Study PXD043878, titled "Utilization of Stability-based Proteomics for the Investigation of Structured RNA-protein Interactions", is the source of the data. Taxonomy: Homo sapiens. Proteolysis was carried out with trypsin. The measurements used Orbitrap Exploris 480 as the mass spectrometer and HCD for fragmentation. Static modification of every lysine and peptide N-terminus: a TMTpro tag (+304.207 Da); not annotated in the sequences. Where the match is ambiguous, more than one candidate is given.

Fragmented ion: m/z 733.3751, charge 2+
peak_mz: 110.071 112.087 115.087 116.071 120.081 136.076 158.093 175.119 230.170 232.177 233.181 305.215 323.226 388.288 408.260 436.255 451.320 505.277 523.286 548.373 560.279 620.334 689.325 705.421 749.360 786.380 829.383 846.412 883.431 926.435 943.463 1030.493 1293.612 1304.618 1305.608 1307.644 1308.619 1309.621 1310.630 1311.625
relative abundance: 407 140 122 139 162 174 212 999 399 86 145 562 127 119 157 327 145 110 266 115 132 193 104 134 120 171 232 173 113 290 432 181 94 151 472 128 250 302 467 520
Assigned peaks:
175.119 → y1
749.360 → y7
846.412 → y8
943.463 → y9
1030.493 → y10
436.255 → b1
523.286 → b2
620.334 → b3
158.093 → y1-NH3
829.383 → y8-NH3
926.435 → y9-NH3
505.277 → b2-H2O
408.260 → a1
112.087 → imm(R-NH3)
120.081 → imm(F)
305.215 → whole tag
Possible identities:
* MSPPPSGFGER 99%
Theoretical neutral mass: 1464.7356 Da | Precursor error: +0.0 ppm | Bonds covered: 5 of 10 | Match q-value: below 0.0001 | Protein: Isoform 2 of Ribonucleoprotein PTB-binding 1 (RAVER1, Q8IY67-2) | Species: Homo sapiens | Order not shown by the fragments: P5-E10